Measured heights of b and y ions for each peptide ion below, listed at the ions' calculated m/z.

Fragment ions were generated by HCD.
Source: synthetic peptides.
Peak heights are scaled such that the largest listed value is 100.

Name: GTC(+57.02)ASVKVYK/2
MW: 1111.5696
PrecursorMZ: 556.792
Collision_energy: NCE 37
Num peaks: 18
147.113 76 y_1
159.076 46 b_2
310.176 100 y_2
319.107 45 b_3
362.224 4 y_6 2+
397.742 3 y_7 2+
409.245 51 y_3
477.176 5 b_5
477.758 47 y_8 2+
528.281 9 y_9 2+
537.340 47 y_4
576.245 4 b_6
636.408 26 y_5
723.440 98 y_6
794.477 91 y_7
803.408 18 b_8
954.508 51 y_8
966.471 4 b_9

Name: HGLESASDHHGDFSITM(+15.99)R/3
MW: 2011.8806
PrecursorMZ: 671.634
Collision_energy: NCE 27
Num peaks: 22
195.088 56 b_2
308.172 14 b_3
437.214 19 b_4
467.704 14 b_9 2+
536.234 50 b_10 2+
540.251 81 y_9 2+
564.745 14 b_11 2+
608.780 86 y_10 2+
622.258 36 b_12 2+
623.318 11 y_5
666.294 100 y_11 2+
709.810 14 y_12 2+
770.387 11 y_6
788.844 28 y_14 2+
797.342 89 b_8
853.365 22 y_15 2+
885.413 17 y_7
909.907 42 y_16 2+
934.401 69 b_9
938.418 94 y_17 2+
942.435 75 y_8
1079.494 11 y_9

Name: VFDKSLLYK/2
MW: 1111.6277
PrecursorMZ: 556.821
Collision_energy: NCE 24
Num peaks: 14
147.113 31 y_1
247.144 30 b_2
310.176 22 y_2
362.171 11 b_3
423.260 5 y_3
433.753 20 y_7 2+
507.287 70 y_8 2+
623.376 19 y_5
690.382 5 b_6
751.471 11 y_6
803.466 17 b_7
866.498 100 y_7
966.529 21 b_8
1013.567 20 y_8

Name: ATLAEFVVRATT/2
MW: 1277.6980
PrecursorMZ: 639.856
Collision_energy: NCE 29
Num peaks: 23
120.066 11 y_1
173.092 54 b_2
221.113 16 y_2
286.176 52 b_3
292.150 3 y_3
357.213 48 b_4
448.251 57 y_4
486.256 20 b_5
494.285 20 b_9 2+
529.803 3 b_10 2+
547.320 66 y_5
553.814 2 y_10 2+
580.327 3 b_11 2+
633.324 8 b_6
646.388 62 y_6
732.393 5 b_7
793.457 100 y_7
922.499 84 y_8
987.562 13 b_9
993.536 74 y_9
1058.599 11 b_10
1106.620 20 y_10
1159.647 3 b_11

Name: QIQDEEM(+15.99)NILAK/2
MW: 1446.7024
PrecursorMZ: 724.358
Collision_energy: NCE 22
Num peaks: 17
147.113 36 y_1
218.150 64 y_2
242.150 57 b_2
331.234 79 y_3
370.208 21 b_3
558.361 21 y_5
603.787 71 y_10 2+
614.278 7 b_5
660.329 14 y_11 2+
705.396 36 y_6
834.439 57 y_7
963.482 36 y_8
1078.509 100 y_9
1117.483 7 b_9
1206.567 100 y_10
1230.567 7 b_10
1301.604 7 b_11

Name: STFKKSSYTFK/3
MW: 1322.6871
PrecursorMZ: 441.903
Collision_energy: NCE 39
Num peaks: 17
147.113 100 y_1
189.087 36 b_2
294.181 92 y_2
296.676 1 b_5 2+
340.192 1 b_6 2+
395.229 60 y_3
430.729 5 y_7 2+
464.250 2 b_4
494.777 12 y_8 2+
558.292 18 y_4
568.311 4 y_9 2+
592.345 4 b_5
645.324 18 y_5
679.377 2 b_6
732.356 44 y_6
860.451 41 y_7
988.546 6 y_8

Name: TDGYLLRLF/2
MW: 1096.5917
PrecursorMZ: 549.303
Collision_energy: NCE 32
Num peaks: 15
166.086 12 y_1
217.082 43 b_2
274.103 35 b_3
279.170 4 y_2
410.222 1 b_7 2+
435.271 23 y_3
437.167 4 b_4
548.355 63 y_4
550.251 1 b_5
661.440 95 y_5
819.436 7 b_7
824.503 23 y_6
881.524 100 y_7
932.520 3 b_8
996.551 23 y_8

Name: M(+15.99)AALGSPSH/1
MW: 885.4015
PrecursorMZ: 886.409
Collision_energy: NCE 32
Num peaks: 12
156.077 29 y_1
219.080 15 b_2
243.109 10 y_2
290.117 13 b_3
340.162 100 y_3
427.194 17 y_4
484.215 20 y_5
547.254 4 b_6
597.299 15 y_6
668.336 16 y_7
731.339 3 b_8
739.373 5 y_8

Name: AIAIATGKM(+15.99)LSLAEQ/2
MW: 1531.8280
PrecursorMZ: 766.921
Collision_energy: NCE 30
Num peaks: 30
147.076 100 y_1
185.128 54 b_2
256.166 96 b_3
276.119 26 y_2
347.156 18 y_3
369.250 22 b_4
437.247 6 b_9 2+
440.287 10 b_5
460.240 8 y_4
493.789 3 b_10 2+
537.305 13 b_11 2+
541.334 7 b_6
547.282 9 y_10 2+
593.847 1 b_12 2+
598.356 2 b_7
629.365 3 b_13 2+
726.451 5 b_8
731.403 2 y_14 2+
873.486 9 b_9
935.487 2 y_8
986.570 11 b_10
992.508 11 y_9
1073.602 19 b_11
1093.556 17 y_10
1164.593 20 y_11
1186.686 7 b_12
1257.724 10 b_13
1277.677 3 y_12
1348.714 3 y_13
1386.766 6 b_14

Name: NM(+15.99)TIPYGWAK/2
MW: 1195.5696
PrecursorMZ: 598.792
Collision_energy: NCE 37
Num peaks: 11
147.113 26 y_1
218.150 14 y_2
262.086 44 b_2
361.187 10 y_6 2+
363.133 10 b_3
404.229 11 y_3
461.251 27 y_4
624.314 11 y_5
721.367 100 y_6
834.451 12 y_7
935.499 6 y_8

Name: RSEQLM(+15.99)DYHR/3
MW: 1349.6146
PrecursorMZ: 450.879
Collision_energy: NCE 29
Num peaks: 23
156.593 4 y_2 2+
175.119 24 y_1
238.124 18 y_3 2+
244.140 5 b_2
251.124 8 b_4 2+
295.638 5 y_4 2+
307.666 4 b_5 2+
312.178 23 y_2
369.155 9 y_5 2+
373.183 27 b_3
381.184 2 b_6 2+
425.697 4 y_6 2+
475.241 38 y_3
501.242 100 b_4
554.248 5 y_8 2+
590.268 67 y_4
597.764 3 y_9 2+
614.326 43 b_5
737.304 25 y_5
761.361 2 b_6
850.388 4 y_6
876.388 8 b_7
1039.451 2 b_8

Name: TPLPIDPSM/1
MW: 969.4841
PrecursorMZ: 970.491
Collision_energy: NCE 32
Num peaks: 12
199.108 23 b_2
237.090 9 y_2
312.192 45 b_3
334.143 71 y_3
409.245 25 b_4
449.170 45 y_4
522.329 16 b_5
637.356 61 b_6
659.307 100 y_6
772.391 10 y_7
821.440 2 b_8
869.444 4 y_8

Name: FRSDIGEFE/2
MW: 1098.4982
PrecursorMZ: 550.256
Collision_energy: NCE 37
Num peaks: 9
148.060 40 y_1
295.129 37 y_2
304.177 4 b_2
391.209 2 b_3
506.236 39 b_4
619.320 11 b_5
676.341 25 b_6
805.384 100 b_7
952.437 7 y_8

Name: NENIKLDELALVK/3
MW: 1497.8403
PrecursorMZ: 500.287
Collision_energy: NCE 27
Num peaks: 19
147.113 35 y_1
215.655 6 y_4 2+
244.093 32 b_2
246.181 18 y_2
272.197 6 y_5 2+
358.136 6 b_3
359.265 21 y_3
430.302 59 y_4
471.220 6 b_4
514.821 32 y_9 2+
543.386 21 y_5
571.363 24 y_10 2+
628.385 100 y_11 2+
672.429 21 y_6
692.906 38 y_12 2+
787.456 24 y_7
900.540 29 y_8
956.468 3 b_8
1028.635 12 y_9